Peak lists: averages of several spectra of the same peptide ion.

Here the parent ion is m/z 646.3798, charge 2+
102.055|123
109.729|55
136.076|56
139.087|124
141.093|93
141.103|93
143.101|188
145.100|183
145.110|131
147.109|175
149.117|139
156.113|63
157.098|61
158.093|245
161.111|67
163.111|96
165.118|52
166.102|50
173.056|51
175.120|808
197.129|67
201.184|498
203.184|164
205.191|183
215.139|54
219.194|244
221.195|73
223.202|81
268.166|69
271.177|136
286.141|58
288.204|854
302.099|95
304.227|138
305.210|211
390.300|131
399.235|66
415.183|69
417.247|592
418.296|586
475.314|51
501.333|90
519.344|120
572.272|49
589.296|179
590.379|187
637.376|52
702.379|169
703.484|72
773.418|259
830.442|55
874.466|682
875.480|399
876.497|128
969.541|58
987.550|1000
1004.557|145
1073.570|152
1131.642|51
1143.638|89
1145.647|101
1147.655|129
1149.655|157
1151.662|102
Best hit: (itraq8)-LTALGDELR
P(correct): 99%
Runners-up: nothing close
Modified residues: an iTRAQ 8-plex tag on the N-terminus | Matched intensity: 55% | Bonds covered: 7 of 8 | From protein: Isoleucine--tRNA ligase (ileS, P00956) | Location: 852-860 | Organism: Escherichia coli
What each peak is: 102.055 is immonium E; 158.093 is y_1-NH3; 173.056 is int GD; 175.120 is y_1; 271.177 is y_2-NH3; 286.141 is int LGD; 288.204 is y_2; 302.099 is int GDE; 305.210 is tag ion; 390.300 is a_1; 399.235 is y_3-H2O; 415.183 is int LGDE; 417.247 is y_3; 418.296 is b_1; 501.333 is b_2-H2O; 519.344 is b_2; 572.272 is y_5-NH3; 589.296 is y_5; 590.379 is b_3; 637.376 is precursor-H2O^2; 702.379 is y_6; 773.418 is y_7; 874.466 is y_8; 875.480 is y_8 M+1; 876.497 is y_8 M+2; 1004.557 is b_7

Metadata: organism=Escherichia coli. Fragmentation | HCD.